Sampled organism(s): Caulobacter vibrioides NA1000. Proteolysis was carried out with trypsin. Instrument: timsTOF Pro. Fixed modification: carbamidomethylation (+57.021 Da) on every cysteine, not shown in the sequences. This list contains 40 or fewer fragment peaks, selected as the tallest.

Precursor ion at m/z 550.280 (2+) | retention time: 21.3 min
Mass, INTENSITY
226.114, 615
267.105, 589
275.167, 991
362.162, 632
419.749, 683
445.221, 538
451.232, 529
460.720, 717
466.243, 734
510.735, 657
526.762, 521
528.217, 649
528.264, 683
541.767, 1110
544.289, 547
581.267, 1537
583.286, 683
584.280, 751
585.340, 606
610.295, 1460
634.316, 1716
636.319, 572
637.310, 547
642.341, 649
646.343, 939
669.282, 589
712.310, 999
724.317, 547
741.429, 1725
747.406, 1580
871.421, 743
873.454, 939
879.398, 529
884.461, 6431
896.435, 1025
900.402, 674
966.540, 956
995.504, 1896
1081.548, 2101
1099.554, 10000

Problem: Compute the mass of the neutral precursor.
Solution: Taking the proton mass 1.00728 off the m/z and then multiplying by 2 gives 1098.545 Da.

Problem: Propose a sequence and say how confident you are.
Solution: SQHLDMIAGK
Confidence: confident

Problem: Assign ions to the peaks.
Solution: y_3+ (275.167) | b_4+ (466.243) | prec-NH3++ (541.767) | b_5+ (581.267) | y_6+ (634.316) | b_6+ (712.310) | y_7+ (747.406) | b_8-NH3+ (879.398) | y_8+ (884.461) | b_8+ (896.435) | y_9-NH3+ (995.504) | prec+ (1099.554)

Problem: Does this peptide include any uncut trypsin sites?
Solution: There are none.

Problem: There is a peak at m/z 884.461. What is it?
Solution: m/z 884.461 = y_8+; the last 8 residues (HLDMIAGK), charge 1+.

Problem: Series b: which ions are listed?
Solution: b4, b5, b6 and b8.